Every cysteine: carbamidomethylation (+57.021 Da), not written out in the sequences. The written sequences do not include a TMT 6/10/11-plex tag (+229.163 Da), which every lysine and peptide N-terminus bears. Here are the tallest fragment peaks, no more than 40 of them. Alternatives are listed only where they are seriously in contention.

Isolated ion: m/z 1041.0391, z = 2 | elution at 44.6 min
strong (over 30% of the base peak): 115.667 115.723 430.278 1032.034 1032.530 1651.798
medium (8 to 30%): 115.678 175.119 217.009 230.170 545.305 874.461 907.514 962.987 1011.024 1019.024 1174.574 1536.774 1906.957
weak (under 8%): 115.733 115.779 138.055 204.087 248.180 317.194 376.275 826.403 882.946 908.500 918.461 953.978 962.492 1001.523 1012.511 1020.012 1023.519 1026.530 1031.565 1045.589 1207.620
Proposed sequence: GVGIISEGNETVEDIAAR, carrying a sodium ion in place of a proton (+21.982 Da) at an undetermined site
Estimated confidence: toss-up
Lower-ranked matches: nothing close
Neutral mass: 2080.064 Da
Fragment ions: {"175.119": "y1+", "230.170": "tag ion", "317.194": "y3+", "430.278": "y4+", "545.305": "y5+", "874.461": "y8+", "907.514": "b7+", "1032.034": "parent-H2O++", "1032.530": "parent-NH3++", "1174.574": "y11+", "1207.620": "b10+", "1536.774": "b13+", "1651.798": "b14+", "1906.957": "b17+"}

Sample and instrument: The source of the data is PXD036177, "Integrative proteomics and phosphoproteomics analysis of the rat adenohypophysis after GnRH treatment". In terms of species, the sample is from Rattus norvegicus. Conditions of this sample: material: adenohypophysis; multiplexed conditions: negative control and GnRH (gonadorelin) treated. For digestion, trypsin was used. Acquired on Q Exactive HF with HCD.